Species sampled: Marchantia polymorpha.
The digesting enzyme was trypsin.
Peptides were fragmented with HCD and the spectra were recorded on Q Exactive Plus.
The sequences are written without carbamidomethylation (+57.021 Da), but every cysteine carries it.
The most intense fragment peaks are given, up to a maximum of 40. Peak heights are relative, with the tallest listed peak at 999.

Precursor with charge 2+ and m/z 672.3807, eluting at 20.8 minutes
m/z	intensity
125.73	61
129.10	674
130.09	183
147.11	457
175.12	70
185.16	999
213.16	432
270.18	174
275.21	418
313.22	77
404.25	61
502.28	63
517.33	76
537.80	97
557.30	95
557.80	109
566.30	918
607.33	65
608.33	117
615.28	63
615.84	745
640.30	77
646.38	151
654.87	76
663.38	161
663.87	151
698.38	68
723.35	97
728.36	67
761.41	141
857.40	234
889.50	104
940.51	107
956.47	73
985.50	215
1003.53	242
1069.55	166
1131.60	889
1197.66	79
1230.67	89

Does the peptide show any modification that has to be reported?
None to report.

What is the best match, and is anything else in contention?
IVGANKDELEKK 0.99

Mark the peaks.
129.10 y1-H2O | 130.09 y1-NH3 | 147.11 y1 | 185.16 a2 | 213.16 b2 | 270.18 b3 | 275.21 y2 | 404.25 y3 | 502.28 y8²⁺ | 517.33 y4 | 537.80 y9²⁺ | 557.30 y10-H2O²⁺ | 557.80 y10-NH3²⁺ | 566.30 y10²⁺ | 607.33 y11-NH3²⁺ | 615.84 y11²⁺ | 646.38 y5 | 663.38 prec-H2O²⁺ | 663.87 prec-NH3²⁺ | 698.38 b7 | 761.41 y6 | 889.50 y7 | 940.51 b9 | 1003.53 y8 | 1069.55 b10 | 1131.60 y10 | 1197.66 b11 | 1230.67 y11

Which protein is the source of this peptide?
Thioredoxin domain-containing protein (Mp_3g04870, A0AAF6AXI0), residues 124 to 135 (shared; other genes: 1).

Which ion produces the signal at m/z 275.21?
The peak at m/z 275.21 is assigned to y2, which represents the last 2 residues (KK), charge 1+.

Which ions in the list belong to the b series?
b2, b3, b7, b9, b10 and b11.